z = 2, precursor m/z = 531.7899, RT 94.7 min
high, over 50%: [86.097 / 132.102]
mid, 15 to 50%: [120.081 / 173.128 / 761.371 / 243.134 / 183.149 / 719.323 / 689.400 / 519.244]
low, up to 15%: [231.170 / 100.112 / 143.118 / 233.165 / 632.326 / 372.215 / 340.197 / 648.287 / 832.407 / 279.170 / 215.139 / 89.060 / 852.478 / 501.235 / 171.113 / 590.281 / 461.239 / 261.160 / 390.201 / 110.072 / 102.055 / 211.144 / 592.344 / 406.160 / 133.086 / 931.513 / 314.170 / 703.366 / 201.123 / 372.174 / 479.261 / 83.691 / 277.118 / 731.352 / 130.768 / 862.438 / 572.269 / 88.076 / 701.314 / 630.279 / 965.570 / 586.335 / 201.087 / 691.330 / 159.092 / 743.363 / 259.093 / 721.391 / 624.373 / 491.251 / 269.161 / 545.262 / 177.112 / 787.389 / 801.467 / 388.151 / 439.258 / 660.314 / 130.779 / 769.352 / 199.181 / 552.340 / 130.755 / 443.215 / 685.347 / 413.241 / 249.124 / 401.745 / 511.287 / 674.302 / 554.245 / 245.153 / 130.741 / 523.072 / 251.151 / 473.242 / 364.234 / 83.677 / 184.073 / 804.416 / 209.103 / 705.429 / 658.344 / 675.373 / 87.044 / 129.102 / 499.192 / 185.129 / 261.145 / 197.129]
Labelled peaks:
- 86.097: L/I immonium
- 102.055: E immonium
- 120.081: F immonium
- 132.102: y1
- 215.139: a2
- 231.170: y2
- 243.134: b2
- 314.170: internal LEA
- 372.174: b3
- 388.151: internal EEF-H2O
- 390.201: internal EFL
- 406.160: internal EEF
- 413.241: y4-H2O
- 461.239: internal FLEA
- 491.251: a4
- 501.235: b4-H2O
- 519.244: b4
- 632.326: b5
- 743.363: b6-H2O
- 761.371: b6
- 804.416: a7
- 832.407: b7
Assignment: IEEFLEAVL (confidence 99%)
Bonds covered: 7 of 8
Protein's organism: Homo sapiens
Neutral mass: 1061.565 Da
Order not shown by the fragments: I1-E2
Apparently also in the isolation window: PLLDLHIEL (2+), giving b2 211.144, y2 261.145, b4 439.258, y4 511.287, b5 552.340, y5 624.373, b6 689.400, y7 852.478, y8 965.570

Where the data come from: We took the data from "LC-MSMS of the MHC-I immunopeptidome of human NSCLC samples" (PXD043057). The specimen is from Homo sapiens. Sample conditions: material: lung tumor tissue; clinical group: non-small cell lung carcinoma; extract: MHC class I immunoprecipitation (W6/32), eluted peptides. The analysis was done without digesting the sample with a protease. The data come from orbitrap.